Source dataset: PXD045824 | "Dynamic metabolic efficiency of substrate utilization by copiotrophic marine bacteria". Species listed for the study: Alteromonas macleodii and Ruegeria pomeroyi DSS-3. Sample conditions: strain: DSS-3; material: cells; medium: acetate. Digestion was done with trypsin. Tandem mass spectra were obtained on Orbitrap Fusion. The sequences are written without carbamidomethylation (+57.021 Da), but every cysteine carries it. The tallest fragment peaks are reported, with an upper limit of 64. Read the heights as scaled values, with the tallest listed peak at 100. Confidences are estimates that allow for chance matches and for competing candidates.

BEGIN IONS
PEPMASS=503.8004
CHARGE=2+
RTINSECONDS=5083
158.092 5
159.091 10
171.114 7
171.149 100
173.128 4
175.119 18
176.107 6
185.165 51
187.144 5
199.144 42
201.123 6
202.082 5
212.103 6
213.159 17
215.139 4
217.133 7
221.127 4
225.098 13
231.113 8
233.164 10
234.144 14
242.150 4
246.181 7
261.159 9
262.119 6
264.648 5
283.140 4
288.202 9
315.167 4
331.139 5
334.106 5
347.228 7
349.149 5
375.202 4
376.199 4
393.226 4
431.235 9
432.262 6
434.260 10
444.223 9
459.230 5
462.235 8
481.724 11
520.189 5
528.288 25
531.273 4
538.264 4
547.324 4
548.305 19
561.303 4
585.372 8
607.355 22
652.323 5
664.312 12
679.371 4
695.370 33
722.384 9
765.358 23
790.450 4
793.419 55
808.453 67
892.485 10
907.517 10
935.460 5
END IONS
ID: VVLFNSLSK
Posterior probability: 99%
Chemical formula: C47H79N11O13
Calculated monoisotopic mass: 1005.5859 Da
Mass error: +0.4 ppm
Bond coverage: 7 of 8
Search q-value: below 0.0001
From protein: Aminotransferase, classes I and II (SPO3417, Q5LMZ5)
Location: 235-243
Taxon: Ruegeria pomeroyi
Identified fragments:
m/z 234.144: y2
m/z 347.228: y3
m/z 434.260: y4
m/z 548.305: y5
m/z 695.370: y6
m/z 808.453: y7
m/z 907.517: y8
m/z 199.144: b2
m/z 531.273: y5-NH3
m/z 790.450: y7-H2O
m/z 171.149: a2
m/z 315.167: int(NSL)
m/z 331.139: int(FNS-H2O)
m/z 349.149: int(FNS)
m/z 375.202: int(LFN)
m/z 462.235: int(LFNS)